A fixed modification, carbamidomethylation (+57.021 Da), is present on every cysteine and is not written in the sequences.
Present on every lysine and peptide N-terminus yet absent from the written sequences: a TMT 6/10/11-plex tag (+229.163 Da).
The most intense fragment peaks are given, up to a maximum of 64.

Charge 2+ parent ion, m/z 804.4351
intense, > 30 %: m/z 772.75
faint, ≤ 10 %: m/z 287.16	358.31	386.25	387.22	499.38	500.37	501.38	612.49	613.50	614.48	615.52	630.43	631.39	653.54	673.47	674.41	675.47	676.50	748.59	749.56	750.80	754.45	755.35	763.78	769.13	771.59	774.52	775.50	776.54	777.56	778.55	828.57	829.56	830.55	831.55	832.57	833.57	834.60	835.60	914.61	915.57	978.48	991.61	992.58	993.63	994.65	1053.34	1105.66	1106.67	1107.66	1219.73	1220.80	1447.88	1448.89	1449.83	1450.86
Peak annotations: [(978.48, "y9"), (630.43, "b4"), (777.56, "b5 +M(ox)"), (612.49, "b4-H2O"), (778.55, "b5 M+1")]
Top hit: ATLDM(ox)SLGSLAQR
Match confidence: 90%
Not ruled out: none close
Modified residues: oxidation on M5; Elemental formula: C64[13C]4H119N18[15N]O23S; Precursor error: +0.3 ppm; Intensity explained: 7%; Backbone bonds with an ion: 2 of 12; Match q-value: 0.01; Protein match: Enoyl reductase (ER) domain-containing protein (PECAL_4P15400, A0A8J2SPH9)

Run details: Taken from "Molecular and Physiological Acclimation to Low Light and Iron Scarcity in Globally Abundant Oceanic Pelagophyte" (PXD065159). Species: Pelagomonas calceolata. The sample: strain: CCMP1756; material: cells; medium: Aquil synthetic seawater; mixed conditions: iron replete, deplete and resupply at high and low light, day and night, plus pooled reference; fraction: 9. Enzyme used for proteolysis: trypsin. Fragmentation was carried out by CID, with LTQ Orbitrap Velos as the instrument. Fragment tolerance: 0.5 m/z.